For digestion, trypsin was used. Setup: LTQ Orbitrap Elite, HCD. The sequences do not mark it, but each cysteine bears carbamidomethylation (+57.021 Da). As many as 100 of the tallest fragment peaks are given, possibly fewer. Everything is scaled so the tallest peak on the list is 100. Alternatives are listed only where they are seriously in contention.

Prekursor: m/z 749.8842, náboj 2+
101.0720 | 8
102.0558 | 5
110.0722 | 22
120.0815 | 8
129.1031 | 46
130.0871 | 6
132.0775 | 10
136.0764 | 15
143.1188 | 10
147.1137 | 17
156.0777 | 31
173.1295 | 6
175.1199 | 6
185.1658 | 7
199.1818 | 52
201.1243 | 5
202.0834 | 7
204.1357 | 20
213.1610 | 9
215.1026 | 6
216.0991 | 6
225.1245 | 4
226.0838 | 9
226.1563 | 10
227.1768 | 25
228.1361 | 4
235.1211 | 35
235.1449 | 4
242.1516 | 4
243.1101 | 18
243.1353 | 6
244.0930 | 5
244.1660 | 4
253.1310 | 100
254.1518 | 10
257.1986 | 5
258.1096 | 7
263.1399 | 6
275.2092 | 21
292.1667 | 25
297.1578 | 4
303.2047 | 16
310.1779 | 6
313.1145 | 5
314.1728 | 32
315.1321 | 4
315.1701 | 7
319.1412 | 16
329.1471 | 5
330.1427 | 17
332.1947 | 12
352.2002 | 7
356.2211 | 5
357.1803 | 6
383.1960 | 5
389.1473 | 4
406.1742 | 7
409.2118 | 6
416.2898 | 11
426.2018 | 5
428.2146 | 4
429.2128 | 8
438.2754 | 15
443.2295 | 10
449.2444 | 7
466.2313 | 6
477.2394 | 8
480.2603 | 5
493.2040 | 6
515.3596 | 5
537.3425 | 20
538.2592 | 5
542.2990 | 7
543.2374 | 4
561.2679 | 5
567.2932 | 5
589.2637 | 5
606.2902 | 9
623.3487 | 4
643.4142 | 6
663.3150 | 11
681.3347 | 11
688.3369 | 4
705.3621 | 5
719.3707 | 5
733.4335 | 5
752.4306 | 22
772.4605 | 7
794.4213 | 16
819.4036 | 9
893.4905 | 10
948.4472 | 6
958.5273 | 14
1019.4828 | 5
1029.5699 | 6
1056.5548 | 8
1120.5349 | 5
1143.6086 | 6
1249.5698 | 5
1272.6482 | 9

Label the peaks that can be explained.
156.0777  y1 +H
253.1310  y2 +P
352.2002  y3 +V
480.2603  y5 +GA
567.2932  y6 +S
681.3347  y7 +N
794.4213  y8 +I
893.4905  y9 +V
1056.5548  y10 +Y
201.1243  b2 +LS
315.1701  b3 +N
443.2295  b4 +Q
606.2902  b5 +Y
705.3621  b6 +V
235.1211  y2-H2O
297.1578  b3-H2O
426.2018  b4-NH3
589.2637  b5-NH3
688.3369  b6-NH3
173.1295  a2
216.0991  internal-SGA
228.1361  internal-GAV
330.1427  internal-SNQ
406.1742  internal-NQY
493.2040  internal-SNQY
101.0720  imm Q
110.0722  imm H
136.0764  imm Y

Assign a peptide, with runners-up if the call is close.
* LSNQYVINSGAVPH | 0.90

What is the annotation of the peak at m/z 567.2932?
That peak, m/z 567.2932, is y6: the last 6 residues (SGAVPH), charge 1+.

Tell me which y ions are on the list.
y1, y2, y3, y5, y6, y7, y8, y9 and y10.

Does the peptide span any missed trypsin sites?
None present.

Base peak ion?
Peak at m/z 253.1310, assigned y2: the last 2 residues (PH), charge 1+.